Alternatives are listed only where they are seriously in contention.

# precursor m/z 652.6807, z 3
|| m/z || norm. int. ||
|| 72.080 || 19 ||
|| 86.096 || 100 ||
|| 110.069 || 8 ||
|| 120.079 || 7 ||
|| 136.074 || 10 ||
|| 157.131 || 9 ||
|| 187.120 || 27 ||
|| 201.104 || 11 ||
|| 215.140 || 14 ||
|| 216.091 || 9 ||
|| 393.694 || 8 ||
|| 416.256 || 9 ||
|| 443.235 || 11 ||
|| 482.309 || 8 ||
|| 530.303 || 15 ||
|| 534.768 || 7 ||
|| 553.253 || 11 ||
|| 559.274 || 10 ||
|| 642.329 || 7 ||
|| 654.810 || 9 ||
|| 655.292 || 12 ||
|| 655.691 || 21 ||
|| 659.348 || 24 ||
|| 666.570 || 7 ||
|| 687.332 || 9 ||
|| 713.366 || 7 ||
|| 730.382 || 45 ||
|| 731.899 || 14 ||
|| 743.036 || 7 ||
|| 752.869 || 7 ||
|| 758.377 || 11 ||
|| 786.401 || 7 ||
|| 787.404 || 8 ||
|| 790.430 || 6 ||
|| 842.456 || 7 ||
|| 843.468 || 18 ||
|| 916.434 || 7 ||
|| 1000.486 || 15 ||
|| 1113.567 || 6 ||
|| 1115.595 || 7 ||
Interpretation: TLGEASQVVDLLAENGLAR
P(correct): 99%
Modified residues: none
Calculated monoisotopic mass: 1955.0324 Da
Mass error: -6.2 ppm
Bonds covered: 10 of 18
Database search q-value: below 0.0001
From protein: Phosphoenolpyruvate synthase (ppsA, Q88L53)
Peaks accounted for: 72.080 imm(V) | 86.096 imm(L/I) | 215.140 b2 | 416.256 y4 | 530.303 y5 | 559.274 b6 | 642.329 y6-NH3 | 659.348 y6 | 687.332 b7 | 713.366 y7-NH3 | 730.382 y7 | 786.401 b8 | 843.468 y8 | 1000.486 b10 | 1113.567 b11

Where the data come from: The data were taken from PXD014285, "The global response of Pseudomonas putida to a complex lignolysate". The sample was obtained from Pseudomonas putida KT2440. Cell pellet proteins extracted, quantified by BioRad DC assay, reduced, alkylated, trypsin digested; 20 ug peptides analysed on Agilent 1290 UHPLC coupled to 6550 iFunnel Q-TOF. Recorded for this sample: strain: KT2440; material: cell pellet; time: 10 hours. Protease: trypsin. The spectra were recorded on 6550 iFunnel Q-TOF LC/MS.